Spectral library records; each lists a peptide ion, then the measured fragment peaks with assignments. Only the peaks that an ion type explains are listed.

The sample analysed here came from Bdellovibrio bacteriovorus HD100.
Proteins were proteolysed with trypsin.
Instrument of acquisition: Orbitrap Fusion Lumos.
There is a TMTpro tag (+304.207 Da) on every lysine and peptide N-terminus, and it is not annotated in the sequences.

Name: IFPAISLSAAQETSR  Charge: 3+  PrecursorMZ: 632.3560
262.150=6 y(2)
305.213=20 whole tag
363.199=9 y(3)
390.303=23 a(1)
418.298=100 b(1)
492.241=12 y(4)
565.365=93 b(2)
620.295=12 y(5)
691.334=32 y(6)
705.465=9 a(4)
733.454=88 b(4)
762.372=30 y(7)
846.540=14 b(5)
849.403=61 y(8)
915.559=21 b(6)-H2O
933.575=8 b(6)
962.494=12 y(9)
1049.517=25 y(10)
Conf.: confident, 99%

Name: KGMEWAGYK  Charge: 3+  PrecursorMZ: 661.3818
305.214=48 whole tag
369.262=14 b(1)^2
397.772=10 b(2)^2
451.320=100 y(1)
463.294=28 b(3)^2
527.813=80 b(4)^2
614.383=34 y(2)
620.853=45 b(5)^2
671.404=100 y(3)
684.883=33 b(7)^2
737.517=13 b(1)
742.441=61 y(4)
928.521=41 y(5)
1054.626=17 b(4)
1057.562=20 y(6)
1245.626=26 y(8)
Conf.: confident, 99%